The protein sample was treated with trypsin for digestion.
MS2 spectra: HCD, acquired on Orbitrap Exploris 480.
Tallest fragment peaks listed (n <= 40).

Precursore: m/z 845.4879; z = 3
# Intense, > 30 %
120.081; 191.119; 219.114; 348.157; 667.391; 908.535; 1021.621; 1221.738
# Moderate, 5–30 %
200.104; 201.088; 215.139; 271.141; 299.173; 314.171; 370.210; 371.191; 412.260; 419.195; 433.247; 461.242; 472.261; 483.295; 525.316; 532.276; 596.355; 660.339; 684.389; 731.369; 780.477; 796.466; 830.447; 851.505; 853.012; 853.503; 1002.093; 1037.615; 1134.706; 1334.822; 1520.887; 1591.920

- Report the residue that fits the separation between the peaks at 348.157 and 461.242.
  A gap of 113.085 fits leucine or isoleucine (L/I), residue mass 113.084.

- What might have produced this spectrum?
  FAEIAGAAVLAGELSLIGALAAGHLAK (prob. 0.99)

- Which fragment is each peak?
  525.316,y5
596.355,y6
667.391,y7
780.477,y8
908.535,y10
1021.621,y11
1134.706,y12
1221.738,y13
1334.822,y14
1520.887,y16
1591.920,y17
796.466,y17++
853.012,y18++
1002.093,y22++
1037.615,y23++
219.114,b2
348.157,b3
461.242,b4
532.276,b5
660.339,b7
731.369,b8
830.447,b9
191.119,a2
433.247,a4
200.104,int AGA
201.088,int AE
271.141,int AGAA
299.173,int GAAV
314.171,int AEI
120.081,Imm-F

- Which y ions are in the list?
  y5, y6, y7, y8, y10, y11, y12, y13, y14, y16, y17, y18, y22 and y23.

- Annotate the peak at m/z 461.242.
  That peak, m/z 461.242, is b4: the first 4 residues (FAEI), charge 1+.

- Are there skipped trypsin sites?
  No missed sites.

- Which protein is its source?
  3-hydroxy-3-methylglutaryl coenzyme A reductase (hmgA, Q6M131, Methanococcus maripaludis), residues 375 to 401.